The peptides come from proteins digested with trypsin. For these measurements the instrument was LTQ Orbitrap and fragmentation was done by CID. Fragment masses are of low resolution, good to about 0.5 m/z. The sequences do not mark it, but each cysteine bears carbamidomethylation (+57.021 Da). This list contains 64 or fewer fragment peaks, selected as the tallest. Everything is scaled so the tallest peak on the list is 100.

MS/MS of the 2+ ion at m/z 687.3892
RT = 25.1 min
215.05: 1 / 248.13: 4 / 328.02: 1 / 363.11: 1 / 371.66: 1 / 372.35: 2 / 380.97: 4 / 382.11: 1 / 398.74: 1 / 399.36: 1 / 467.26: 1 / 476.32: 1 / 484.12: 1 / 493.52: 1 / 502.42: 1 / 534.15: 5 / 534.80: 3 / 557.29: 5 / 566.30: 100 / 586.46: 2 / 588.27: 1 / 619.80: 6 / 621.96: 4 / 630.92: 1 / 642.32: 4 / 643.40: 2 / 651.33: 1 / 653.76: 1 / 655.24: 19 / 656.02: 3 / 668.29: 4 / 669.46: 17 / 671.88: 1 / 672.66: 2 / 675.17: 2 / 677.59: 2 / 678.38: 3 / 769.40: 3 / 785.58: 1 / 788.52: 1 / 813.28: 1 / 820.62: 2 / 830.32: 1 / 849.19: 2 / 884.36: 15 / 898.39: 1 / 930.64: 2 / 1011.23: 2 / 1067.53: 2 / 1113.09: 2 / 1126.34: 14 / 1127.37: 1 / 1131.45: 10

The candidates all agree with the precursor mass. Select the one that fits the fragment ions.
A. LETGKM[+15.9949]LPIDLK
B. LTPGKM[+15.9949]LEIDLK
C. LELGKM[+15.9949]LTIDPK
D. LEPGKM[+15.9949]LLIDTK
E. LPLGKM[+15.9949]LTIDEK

It is D, LEPGKM[+15.9949]LLIDTK. Number of matched b and y ions: 3 for A, 2 for B, 3 for C, 12 for D and 4 for E.

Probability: 0.99
Fragment ions: 566.30 y10^2 | 678.38 precursor-H2O^2 | 849.19 y7 | 1126.34 b10 | 1127.37 b10 isotope | 1131.45 y10